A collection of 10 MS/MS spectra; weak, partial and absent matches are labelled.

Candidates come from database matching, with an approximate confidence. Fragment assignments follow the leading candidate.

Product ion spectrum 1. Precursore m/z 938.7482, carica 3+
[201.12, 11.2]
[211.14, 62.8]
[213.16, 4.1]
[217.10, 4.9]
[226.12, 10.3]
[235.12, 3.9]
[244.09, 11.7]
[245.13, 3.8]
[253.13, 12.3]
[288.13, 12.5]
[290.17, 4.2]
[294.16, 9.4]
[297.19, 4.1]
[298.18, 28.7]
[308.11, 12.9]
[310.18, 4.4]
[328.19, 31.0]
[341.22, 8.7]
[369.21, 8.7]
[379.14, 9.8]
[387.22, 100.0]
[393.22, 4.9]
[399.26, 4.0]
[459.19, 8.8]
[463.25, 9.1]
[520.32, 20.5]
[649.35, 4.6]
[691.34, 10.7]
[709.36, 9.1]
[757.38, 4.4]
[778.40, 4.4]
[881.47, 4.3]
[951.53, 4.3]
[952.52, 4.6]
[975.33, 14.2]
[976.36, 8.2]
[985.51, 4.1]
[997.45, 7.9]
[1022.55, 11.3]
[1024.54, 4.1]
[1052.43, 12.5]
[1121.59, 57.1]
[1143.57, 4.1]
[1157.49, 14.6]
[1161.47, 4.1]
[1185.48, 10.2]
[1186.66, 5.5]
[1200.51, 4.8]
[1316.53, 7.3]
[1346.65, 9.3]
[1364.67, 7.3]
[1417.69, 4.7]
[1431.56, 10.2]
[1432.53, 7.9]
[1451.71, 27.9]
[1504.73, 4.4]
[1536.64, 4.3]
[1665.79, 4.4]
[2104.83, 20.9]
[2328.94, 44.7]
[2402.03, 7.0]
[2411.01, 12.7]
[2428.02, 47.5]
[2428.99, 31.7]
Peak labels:
226.12: internal PAG
290.17: y3
298.18: internal PIS
308.11: b2
369.21: y4-H2O
379.14: b3
387.22: y4
975.33: b8
1052.43: b17^2
1157.49: a10
1185.48: b10
1316.53: b11
1431.56: b12
2328.94: b20
2411.01: b21-NH3
2428.02: b21
Suggested sequence: FC(+57.02)APSDHC(+57.02)PIMDKDWENPAGVPISA
Posterior probability: 0.90
Modified residues: carbamidomethylation on C2 and carbamidomethylation on C8; Monoisotopic mass: 2813.2248 Da; Share of listed intensity explained: 40%

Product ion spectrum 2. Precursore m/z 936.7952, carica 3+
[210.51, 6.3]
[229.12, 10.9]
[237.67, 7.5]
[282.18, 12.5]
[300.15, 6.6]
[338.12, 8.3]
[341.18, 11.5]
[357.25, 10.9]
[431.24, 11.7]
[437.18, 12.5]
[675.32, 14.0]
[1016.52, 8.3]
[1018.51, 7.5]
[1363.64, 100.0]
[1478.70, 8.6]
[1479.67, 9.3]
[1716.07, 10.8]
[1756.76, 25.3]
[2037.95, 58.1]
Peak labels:
229.12: internal VE
282.18: internal LPA
300.15: b3
431.24: y3
1016.52: y7
1363.64: y10
1478.70: y11
1756.76: y13
2037.95: y16
Suggested sequence: AVESGITLPAIFMDPSYQYFFHFK
Posterior probability: 0.90
Modified residues: none; Monoisotopic mass: 2807.3669 Da; Share of listed intensity explained: 71%

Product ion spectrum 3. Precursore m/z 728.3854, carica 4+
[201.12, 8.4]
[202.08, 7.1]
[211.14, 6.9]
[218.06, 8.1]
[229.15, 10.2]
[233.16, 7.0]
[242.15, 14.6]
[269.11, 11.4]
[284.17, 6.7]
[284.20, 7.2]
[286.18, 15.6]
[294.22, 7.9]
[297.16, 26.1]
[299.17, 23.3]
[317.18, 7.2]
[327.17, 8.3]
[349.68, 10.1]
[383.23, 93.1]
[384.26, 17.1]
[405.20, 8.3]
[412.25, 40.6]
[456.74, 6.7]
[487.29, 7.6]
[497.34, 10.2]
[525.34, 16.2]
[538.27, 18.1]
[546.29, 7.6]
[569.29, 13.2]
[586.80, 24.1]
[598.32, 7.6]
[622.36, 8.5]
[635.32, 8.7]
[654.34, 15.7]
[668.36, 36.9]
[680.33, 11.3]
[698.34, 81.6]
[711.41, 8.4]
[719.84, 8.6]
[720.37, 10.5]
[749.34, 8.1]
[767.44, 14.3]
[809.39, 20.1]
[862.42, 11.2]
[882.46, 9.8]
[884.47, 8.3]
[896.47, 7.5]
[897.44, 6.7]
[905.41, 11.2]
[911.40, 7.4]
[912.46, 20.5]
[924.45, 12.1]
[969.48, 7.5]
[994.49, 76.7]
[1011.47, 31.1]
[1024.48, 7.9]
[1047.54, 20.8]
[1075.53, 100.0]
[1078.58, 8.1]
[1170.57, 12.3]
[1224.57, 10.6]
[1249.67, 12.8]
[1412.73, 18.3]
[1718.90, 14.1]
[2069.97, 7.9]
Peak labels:
284.17: y2
297.16: internal PAQ
327.17: internal QPT
349.68: y6^2
405.20: y7-NH3^2
538.27: y10-H2O^2
569.29: internal PKDEV
680.33: y6-H2O
698.34: y6
809.39: y7-NH3
897.44: y8
994.49: y9
1075.53: y10-H2O
1249.67: b11
1718.90: b15
Suggested sequence: (+43.01)-KPLPDQVSIVEPKDEVVPAQPTSEHK
Posterior probability: 0.15
Runners-up: K(+43.01)PLPDQVSIVEPKDEVVPAQPTSEHK (0.10); something else (0.75)

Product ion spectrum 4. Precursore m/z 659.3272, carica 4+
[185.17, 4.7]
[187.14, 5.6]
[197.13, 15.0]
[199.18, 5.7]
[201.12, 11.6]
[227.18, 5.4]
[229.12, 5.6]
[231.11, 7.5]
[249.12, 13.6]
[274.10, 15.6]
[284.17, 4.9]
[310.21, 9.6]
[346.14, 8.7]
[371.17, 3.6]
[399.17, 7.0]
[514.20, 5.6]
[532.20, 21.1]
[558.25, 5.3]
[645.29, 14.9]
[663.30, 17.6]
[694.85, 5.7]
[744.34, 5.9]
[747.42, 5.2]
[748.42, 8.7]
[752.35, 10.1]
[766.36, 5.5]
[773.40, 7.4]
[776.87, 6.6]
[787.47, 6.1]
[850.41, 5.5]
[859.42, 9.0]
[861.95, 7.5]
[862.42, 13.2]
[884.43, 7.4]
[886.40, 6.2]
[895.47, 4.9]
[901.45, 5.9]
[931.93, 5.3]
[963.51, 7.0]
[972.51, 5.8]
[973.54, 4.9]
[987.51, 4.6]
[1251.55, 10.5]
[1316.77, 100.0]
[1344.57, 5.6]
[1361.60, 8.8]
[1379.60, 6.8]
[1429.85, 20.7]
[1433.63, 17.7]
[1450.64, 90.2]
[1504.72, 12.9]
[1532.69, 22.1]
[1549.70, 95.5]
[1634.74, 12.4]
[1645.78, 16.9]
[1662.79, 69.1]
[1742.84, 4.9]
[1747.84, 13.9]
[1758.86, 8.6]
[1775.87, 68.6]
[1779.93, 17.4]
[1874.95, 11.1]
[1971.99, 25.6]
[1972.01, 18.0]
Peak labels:
197.13: internal PV
199.18: internal LI-CO
201.12: internal DI-CO
227.18: internal LI
229.12: internal DI
249.12: a2
274.10: internal SAD
284.17: y2
310.21: internal IPV
346.14: b3-H2O
532.20: b5-H2O
558.25: y4
645.29: b6-H2O
663.30: b6
744.34: y5
859.42: b8
886.40: y7
972.51: b9
1251.55: y10
1379.60: y11
1433.63: y12-NH3
1450.64: y12
1532.69: y13-NH3
1549.70: y13
1645.78: y14-NH3
1662.79: y14
1758.86: y15-NH3
1775.87: y15
1874.95: y16
1971.99: y17
Suggested sequence: EFSADIPVLIVAQNGH(+57.02)AAWC(+57.02)NHK
Posterior probability: 0.70
Runners-up: something else (0.30)

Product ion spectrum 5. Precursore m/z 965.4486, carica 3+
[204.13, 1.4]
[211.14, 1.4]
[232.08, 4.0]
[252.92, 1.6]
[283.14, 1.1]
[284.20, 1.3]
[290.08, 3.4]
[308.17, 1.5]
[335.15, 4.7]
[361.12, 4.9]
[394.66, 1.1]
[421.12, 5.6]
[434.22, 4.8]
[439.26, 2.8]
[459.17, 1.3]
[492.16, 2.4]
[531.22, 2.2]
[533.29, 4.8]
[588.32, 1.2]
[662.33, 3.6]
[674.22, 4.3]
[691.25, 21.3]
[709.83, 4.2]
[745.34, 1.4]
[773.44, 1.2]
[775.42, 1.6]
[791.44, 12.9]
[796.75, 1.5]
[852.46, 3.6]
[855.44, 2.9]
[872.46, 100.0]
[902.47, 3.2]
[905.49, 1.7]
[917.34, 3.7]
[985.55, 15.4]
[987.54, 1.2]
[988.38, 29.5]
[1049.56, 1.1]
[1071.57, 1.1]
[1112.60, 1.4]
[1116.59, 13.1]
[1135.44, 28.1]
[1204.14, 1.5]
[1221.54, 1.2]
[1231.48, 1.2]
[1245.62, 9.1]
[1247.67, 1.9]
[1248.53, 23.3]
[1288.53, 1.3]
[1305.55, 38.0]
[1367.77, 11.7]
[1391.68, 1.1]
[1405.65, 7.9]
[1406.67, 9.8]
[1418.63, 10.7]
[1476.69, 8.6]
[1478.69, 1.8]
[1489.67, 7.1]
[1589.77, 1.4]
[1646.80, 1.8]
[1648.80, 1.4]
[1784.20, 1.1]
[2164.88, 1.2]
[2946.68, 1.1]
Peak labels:
211.14: internal IP
232.08: internal AC(+57.02)
284.20: internal IGI
290.08: internal C(+57.02)E
335.15: y2
361.12: internal AC(+57.02)E
394.66: b6^2
421.12: internal C(+57.02)EM
434.22: y3
439.26: internal PLEV
459.17: b7^2
492.16: internal AC(+57.02)EM
533.29: y4
662.33: y5
674.22: b5-NH3
691.25: b5
709.83: b12^2
745.34: b13^2
775.42: y6
855.44: y7-NH3
872.46: y7
917.34: b7
985.55: y8
988.38: b8
1116.59: y9
1135.44: b9
1231.48: b10-NH3
1245.62: y10
1248.53: b10
1288.53: b11-NH3
1305.55: b11
1405.65: y11
1406.67: y11 iso1
1418.63: b12
1476.69: y12
1489.67: b13
1589.77: y13
1646.80: y14
Suggested sequence: (+43.01)-RC(+57.02)ESDPEAFIGIAC(+57.02)EMIPLEVVC(+57.02)R
Posterior probability: 0.75
Runners-up: something else (0.25)

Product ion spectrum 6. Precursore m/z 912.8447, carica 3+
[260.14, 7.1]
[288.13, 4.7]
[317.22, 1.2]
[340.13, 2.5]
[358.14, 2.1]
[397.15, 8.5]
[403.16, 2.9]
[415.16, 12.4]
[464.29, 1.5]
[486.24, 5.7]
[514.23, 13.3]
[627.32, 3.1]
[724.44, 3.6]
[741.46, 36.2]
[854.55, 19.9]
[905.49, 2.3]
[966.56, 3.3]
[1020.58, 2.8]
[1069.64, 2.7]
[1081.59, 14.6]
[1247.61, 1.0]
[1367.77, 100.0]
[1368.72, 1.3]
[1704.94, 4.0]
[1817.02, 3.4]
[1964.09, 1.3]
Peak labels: no ion series assigned
Suggested sequence: unassigned

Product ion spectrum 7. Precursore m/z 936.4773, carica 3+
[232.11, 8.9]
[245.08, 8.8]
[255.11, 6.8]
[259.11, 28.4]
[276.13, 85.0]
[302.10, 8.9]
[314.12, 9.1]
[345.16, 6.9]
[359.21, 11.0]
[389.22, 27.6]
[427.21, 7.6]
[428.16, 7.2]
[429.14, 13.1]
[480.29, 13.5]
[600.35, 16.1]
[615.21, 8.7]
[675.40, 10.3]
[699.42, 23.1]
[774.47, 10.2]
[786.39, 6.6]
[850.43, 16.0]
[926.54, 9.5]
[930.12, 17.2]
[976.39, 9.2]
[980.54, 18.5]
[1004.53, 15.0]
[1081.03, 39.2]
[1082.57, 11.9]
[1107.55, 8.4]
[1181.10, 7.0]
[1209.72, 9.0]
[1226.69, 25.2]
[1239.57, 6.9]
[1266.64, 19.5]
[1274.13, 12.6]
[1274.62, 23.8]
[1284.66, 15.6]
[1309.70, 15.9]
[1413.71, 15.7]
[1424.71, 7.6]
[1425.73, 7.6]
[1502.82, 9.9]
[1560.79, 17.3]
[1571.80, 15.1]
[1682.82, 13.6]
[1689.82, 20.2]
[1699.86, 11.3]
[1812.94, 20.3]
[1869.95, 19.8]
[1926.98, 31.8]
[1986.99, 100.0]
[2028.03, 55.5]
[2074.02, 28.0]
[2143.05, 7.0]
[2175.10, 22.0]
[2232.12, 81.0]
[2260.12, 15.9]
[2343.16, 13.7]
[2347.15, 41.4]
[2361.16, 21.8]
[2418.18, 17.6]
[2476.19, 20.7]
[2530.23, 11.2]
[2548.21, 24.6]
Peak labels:
259.11: b2-NH3
276.13: b2
389.22: b3
427.21: internal PSIE
675.40: y6
774.47: y7
930.12: precursor-H2O^3
1081.03: y20^2
1266.64: y12-H2O
1274.13: b24^2
1284.66: y12
1413.71: y13
1560.79: y14
1689.82: y15
1986.99: y18
2074.02: y19
2143.05: y20-H2O
2260.12: y21
2347.15: y22
2418.18: y23
Suggested sequence: FQLASVSSPSIEFEC(+57.02)GGHVVNSTIIK via the M+1 peak
Posterior probability: 0.99
Modified residues: carbamidomethylation on C15; Monoisotopic mass: 2805.4007 Da; Share of listed intensity explained: 43%

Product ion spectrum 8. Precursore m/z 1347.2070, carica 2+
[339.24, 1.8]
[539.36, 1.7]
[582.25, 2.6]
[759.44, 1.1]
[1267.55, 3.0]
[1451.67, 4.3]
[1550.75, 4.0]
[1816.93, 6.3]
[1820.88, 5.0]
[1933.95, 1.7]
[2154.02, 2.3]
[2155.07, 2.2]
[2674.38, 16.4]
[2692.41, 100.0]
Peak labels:
339.24: b3
539.36: b5
582.25: y4
759.44: b7
1267.55: y10
1451.67: y12
1550.75: y13
1820.88: y16
1933.95: y17
2154.02: y19
2692.41: precursor
Suggested sequence: KPLSIGYLGNVVALWEALADEYDR via the M+1 peak
Posterior probability: 0.90
Modified residues: none; Monoisotopic mass: 2691.3908 Da; Share of listed intensity explained: 84%

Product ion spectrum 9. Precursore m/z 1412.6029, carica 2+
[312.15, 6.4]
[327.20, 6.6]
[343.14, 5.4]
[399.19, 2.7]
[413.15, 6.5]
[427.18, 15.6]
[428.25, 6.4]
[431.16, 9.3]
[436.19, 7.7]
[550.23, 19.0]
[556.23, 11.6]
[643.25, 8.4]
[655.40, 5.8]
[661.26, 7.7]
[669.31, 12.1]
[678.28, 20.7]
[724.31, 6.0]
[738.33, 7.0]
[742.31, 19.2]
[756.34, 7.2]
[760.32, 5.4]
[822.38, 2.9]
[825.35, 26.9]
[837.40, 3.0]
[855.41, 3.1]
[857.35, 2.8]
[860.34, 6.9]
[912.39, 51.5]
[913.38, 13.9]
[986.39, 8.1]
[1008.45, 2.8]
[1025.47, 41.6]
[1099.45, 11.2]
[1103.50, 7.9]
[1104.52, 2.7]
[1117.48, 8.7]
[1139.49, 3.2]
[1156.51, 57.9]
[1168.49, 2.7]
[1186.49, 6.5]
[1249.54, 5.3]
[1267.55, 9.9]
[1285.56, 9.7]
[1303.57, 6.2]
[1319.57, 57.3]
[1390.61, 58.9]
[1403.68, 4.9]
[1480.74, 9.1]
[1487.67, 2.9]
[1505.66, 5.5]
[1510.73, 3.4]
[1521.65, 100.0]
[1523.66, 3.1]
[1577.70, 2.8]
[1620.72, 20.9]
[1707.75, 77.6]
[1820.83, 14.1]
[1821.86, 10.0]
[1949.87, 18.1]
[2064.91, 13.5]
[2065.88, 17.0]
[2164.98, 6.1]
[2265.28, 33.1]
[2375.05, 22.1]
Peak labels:
312.15: internal PDV
399.19: internal SPDV
427.18: internal PDVD
431.16: b4-H2O
436.19: y3
550.23: y4
556.23: internal PDVDE
643.25: b6-H2O
669.31: internal PDVDEL
678.28: y5
742.31: b7-H2O
760.32: b7
825.35: y6
912.39: y7
986.39: b9-H2O
1008.45: y8-NH3
1025.47: y8
1099.45: b10-H2O
1117.48: b10
1139.49: y9-NH3
1156.51: y9
1186.49: b11-H2O
1285.56: b12-H2O
1303.57: b12
1319.57: y10
1390.61: y11
1505.66: b14
1521.65: y12
1620.72: y13
1707.75: y14
1820.83: y15
1949.87: y16
2064.91: y17
Suggested sequence: EMTSPDVDELSVMAYMLSFQNC(+57.02)EK
Posterior probability: 0.90
Modified residues: carbamidomethylation on C22; Monoisotopic mass: 2823.2111 Da; Share of listed intensity explained: 76%

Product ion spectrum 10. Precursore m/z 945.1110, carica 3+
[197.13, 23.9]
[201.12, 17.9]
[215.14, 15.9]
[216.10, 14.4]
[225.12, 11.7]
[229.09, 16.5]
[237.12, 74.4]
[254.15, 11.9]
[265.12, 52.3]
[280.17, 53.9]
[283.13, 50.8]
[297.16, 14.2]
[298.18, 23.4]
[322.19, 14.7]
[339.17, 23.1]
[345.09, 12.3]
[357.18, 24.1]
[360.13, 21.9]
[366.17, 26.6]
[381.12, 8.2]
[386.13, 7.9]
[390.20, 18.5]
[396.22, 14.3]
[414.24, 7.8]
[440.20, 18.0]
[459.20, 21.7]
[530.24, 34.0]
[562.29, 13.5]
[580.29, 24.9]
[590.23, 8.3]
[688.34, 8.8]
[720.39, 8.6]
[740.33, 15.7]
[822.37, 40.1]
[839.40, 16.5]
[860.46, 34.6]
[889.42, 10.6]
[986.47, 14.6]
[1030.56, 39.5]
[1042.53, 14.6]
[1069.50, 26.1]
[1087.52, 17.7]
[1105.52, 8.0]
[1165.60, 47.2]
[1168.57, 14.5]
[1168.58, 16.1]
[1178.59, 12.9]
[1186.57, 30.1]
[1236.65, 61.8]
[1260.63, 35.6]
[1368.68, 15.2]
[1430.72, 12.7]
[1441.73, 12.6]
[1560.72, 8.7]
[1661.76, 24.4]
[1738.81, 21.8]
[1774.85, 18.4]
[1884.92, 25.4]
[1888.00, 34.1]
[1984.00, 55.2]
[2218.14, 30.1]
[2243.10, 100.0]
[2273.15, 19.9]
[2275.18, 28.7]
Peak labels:
345.09: b3-H2O
590.23: b5
1178.59: y19^2
1441.73: y11
1884.92: y15
1984.00: y16
2243.10: y18
Suggested sequence: DSC(+57.02)NIC(+57.02)VVTNDIFTKEDWEFLVK via the M+1 peak
Posterior probability: 0.60
Runners-up: something else (0.40)

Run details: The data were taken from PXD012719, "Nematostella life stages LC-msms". Species: Nematostella vectensis. The protease here was trypsin. Data acquired on Q Exactive. Peaks come from MaxQuant's processed lists, in which most multiply charged fragments are given as 1+.